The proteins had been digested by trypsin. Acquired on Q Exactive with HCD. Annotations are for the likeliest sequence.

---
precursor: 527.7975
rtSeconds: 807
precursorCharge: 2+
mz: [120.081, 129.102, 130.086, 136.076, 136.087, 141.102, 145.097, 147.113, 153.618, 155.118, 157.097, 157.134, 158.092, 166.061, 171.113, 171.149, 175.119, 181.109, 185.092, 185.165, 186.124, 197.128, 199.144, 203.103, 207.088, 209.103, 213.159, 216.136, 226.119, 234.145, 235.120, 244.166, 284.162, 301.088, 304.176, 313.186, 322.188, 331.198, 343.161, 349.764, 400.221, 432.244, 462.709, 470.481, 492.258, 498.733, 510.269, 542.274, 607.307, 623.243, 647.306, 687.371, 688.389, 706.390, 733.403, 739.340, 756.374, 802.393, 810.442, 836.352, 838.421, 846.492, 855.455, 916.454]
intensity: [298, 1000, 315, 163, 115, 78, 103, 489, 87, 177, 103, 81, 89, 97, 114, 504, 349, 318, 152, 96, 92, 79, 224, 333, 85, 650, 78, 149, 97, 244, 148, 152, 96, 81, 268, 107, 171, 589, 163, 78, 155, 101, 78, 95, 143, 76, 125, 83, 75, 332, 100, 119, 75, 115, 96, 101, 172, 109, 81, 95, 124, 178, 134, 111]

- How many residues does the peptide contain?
  A total of 10 residues.

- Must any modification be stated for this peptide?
  No modifications to list.

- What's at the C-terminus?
  The residue is lysine (K).

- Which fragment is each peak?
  [(129.102, "y1-H2O"), (209.103, "b2"), (331.198, "y3"), (147.113, "y1"), (181.109, "a2"), (130.086, "y1-NH3"), (304.176, "b3-H2O"), (234.145, "y2"), (846.492, "y8"), (322.188, "b3"), (216.136, "y2-H2O"), (492.258, "b5-H2O"), (510.269, "b5"), (706.390, "b7-H2O"), (313.186, "y3-H2O"), (432.244, "y4"), (733.403, "y7")]

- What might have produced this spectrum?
  HALSTITPSK
Posterior probability: 0.99

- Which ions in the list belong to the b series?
  b2, b3 and b5.

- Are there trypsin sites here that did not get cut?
  Zero missed sites.

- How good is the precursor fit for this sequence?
  Calculated m/z 527.7982 implies an error of -1.3 ppm.